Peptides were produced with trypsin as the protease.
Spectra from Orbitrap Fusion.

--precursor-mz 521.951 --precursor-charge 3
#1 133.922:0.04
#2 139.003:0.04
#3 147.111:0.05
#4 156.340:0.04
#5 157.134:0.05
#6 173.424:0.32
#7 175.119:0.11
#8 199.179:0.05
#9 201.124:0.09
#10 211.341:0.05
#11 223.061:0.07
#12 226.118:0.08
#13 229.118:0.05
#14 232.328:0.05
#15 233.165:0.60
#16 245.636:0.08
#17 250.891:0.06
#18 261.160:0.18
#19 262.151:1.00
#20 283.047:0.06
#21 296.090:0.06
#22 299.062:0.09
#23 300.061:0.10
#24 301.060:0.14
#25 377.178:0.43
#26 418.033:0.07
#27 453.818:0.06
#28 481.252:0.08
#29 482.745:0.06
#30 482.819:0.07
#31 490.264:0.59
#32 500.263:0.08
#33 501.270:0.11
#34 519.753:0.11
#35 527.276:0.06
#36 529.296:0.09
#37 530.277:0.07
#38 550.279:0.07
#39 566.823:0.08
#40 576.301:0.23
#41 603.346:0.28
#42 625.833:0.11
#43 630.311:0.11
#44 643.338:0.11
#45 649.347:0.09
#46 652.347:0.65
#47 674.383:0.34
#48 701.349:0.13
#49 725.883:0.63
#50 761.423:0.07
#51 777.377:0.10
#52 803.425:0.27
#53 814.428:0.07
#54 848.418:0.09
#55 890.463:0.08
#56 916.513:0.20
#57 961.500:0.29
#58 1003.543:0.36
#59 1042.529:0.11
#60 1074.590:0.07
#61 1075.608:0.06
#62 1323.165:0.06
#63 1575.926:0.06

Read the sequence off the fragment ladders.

The uncharged mass of the precursor at m/z 521.951 (3+) is 1562.831 Da.

Reading the y ions from the C-terminus, with water plus a proton (19.018) as the start:
y1 175.119: +156.101 = R
y2 262.151: +87.032 = S
y3 377.178: +115.027 = D
y4 490.264: +113.086 = L/I
y5 603.346: +113.082 = L/I
y6 674.383: +71.037 = A
y7 803.425: +129.042 = E
y8 916.513: +113.088 = L/I
y9 1003.543: +87.030 = S
From the final y ion to the whole peptide (MH+): 560.30 = an unread stretch

In the b series, reading runs from the N-terminus and begins at a proton (1.007):
b2 261.160: +260.153 = perhaps F + L/I (order unknown)
b ion 761.423: +500.263 = an unread stretch
b ion 890.463: +129.040 = E
b ion 961.500: +71.037 = A
b ion 1074.590: +113.090 = L/I

From b 261.160, y 1003.543 and the neutral mass: 300.14 = an unread stretch

The steps fix <gap 260.153><gap 300.14>SLEALLDSR, where a mass stands for residues that they leave open. I and L are not distinguished.

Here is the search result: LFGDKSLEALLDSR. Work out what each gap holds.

260.153 Da is LF, whose residues add up to 260.152.
300.14 Da is GDK, whose residues add up to 300.143.
Whole peptide: calculated 1562.830 Da, measured 1562.831.

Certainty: 0.99
Ion assignments: y1 at 175.119, internal-SL at 201.124, internal-LD at 229.118, a2 at 233.165, y4^2 at 245.636, b2 at 261.160, y2 at 262.151, y3 at 377.178, b9^2 at 481.252, y4 at 490.264, y5 at 603.346, b12-17^2 at 643.338, y12^2 at 652.347, y6 at 674.383, y13^2 at 725.883, b7 at 761.423, y7 at 803.425, b8 at 890.463, y8 at 916.513, b9 at 961.500, y9 at 1003.543, b10 at 1074.590